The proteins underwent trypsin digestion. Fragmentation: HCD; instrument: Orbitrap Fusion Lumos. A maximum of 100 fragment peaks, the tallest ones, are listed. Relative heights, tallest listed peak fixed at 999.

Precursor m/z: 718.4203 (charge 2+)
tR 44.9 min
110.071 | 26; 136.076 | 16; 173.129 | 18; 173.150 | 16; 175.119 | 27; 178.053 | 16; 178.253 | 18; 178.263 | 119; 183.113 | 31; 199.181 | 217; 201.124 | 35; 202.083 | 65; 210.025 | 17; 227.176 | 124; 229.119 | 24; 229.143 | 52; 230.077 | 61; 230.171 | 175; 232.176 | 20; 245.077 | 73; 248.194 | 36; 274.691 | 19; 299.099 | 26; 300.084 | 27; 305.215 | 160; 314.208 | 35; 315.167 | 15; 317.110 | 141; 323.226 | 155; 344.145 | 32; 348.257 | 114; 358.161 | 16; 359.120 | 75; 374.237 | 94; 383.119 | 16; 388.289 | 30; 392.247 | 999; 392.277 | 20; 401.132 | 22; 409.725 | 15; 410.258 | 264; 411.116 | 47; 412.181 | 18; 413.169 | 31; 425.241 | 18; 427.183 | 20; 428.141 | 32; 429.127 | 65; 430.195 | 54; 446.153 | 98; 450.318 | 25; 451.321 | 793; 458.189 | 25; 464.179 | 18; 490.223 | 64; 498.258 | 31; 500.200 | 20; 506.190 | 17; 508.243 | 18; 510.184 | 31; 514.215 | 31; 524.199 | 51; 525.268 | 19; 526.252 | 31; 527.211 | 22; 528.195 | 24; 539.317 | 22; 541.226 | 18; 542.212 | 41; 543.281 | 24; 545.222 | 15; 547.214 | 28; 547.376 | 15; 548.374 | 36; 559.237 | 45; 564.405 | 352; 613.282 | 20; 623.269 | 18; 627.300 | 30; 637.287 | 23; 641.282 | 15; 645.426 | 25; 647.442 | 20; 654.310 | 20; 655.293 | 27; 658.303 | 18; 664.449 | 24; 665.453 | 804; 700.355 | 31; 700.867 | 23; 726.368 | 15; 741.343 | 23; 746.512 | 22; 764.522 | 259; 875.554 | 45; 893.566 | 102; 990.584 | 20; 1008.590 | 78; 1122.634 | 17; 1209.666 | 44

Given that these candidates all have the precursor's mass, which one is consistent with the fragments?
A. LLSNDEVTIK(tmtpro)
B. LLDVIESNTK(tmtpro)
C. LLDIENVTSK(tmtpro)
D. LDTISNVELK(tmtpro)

Answer: A, LLSNDEVTIK(tmtpro). Matched b and y ions per candidate: 11 for A, 3 for B, 3 for C and 3 for D.

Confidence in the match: very high
Assigned peaks: 665.453 y3+, 451.321 y1+, 564.405 y2+, 764.522 y4+, 199.181 a2+, 305.215 whole tag, 317.110 int. SND, 227.176 b2+, 893.566 y5+, 446.153 int. SNDE, 1008.590 y6+, 359.120 int. NDE, 245.077 int. DE, 202.083 int. SN, 230.077 int. ND, 430.195 int. LSND, 875.554 y5-H2O+, 1209.666 y8+, 201.124 int. LS, 314.208 b3+, 344.145 int. DEV, 183.113 int. LS-H2O, 526.252 b5-NH3+, 655.293 b6-NH3+, 299.099 int. SND-H2O, 458.189 int. NDEV, 229.119 int. EV, 543.281 b5+, 746.512 y4-H2O+, 990.584 y6-H2O+, 654.310 b6-H2O+, 647.442 y3-H2O+, 525.268 b5-H2O+, 173.129 int. LS-CO, 1122.634 y7+, 315.167 int. LSN, 547.376 y2-NH3+